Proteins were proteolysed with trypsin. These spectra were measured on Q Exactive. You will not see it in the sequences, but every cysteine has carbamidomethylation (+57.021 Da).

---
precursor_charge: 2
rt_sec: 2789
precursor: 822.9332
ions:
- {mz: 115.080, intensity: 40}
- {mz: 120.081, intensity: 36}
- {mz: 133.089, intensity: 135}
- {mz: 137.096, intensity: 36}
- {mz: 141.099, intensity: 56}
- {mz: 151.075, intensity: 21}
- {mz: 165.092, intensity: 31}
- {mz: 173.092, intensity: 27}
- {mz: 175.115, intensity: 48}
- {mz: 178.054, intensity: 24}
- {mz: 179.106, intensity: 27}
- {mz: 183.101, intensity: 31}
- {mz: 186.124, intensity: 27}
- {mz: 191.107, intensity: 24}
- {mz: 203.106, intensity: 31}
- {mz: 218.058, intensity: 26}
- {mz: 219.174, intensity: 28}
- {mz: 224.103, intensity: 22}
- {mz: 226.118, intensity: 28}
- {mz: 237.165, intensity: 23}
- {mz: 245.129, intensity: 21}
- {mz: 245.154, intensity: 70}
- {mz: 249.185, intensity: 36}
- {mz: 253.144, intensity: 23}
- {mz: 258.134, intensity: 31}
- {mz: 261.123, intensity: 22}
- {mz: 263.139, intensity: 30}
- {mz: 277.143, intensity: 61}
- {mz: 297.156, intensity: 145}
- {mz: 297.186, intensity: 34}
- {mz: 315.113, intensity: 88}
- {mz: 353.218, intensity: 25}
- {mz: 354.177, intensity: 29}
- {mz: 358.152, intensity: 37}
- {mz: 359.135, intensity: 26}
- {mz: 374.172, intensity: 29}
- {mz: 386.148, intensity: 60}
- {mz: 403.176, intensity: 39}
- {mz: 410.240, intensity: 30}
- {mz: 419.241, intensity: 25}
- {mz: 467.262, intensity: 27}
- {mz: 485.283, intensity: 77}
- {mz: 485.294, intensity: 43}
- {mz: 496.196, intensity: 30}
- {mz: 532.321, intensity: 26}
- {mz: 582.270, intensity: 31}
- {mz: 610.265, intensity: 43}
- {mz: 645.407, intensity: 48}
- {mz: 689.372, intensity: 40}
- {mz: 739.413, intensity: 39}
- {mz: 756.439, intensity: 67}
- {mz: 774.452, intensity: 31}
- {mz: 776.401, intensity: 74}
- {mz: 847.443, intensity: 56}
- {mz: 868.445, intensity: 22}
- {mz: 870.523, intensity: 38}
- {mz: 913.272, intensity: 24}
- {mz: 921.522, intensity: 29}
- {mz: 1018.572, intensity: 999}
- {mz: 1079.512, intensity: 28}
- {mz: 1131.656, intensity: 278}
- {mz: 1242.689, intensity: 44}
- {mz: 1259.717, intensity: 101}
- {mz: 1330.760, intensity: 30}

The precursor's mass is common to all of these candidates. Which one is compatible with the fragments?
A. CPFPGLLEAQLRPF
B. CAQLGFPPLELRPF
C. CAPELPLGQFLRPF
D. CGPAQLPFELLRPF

Choice D, CGPAQLPFELLRPF.

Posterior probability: 99%
Fragment matches: 263.139 y2, 419.241 y3, 532.321 y4, 645.407 y5, 774.452 y6, 921.522 y7, 1018.572 y8, 1131.656 y9, 1259.717 y10, 1330.760 y11, 218.058 b2, 315.113 b3, 386.148 b4, 245.129 y2-18, 756.439 y6-18, 1242.689 y10-17, 496.196 b5-18, 610.265 b6-17, 358.152 a4, 226.118 int(GPA), 297.156 int(PAQ), 354.177 int(GPAQ), 374.172 int(PFE), 410.240 int(PAQL), 120.081 F immonium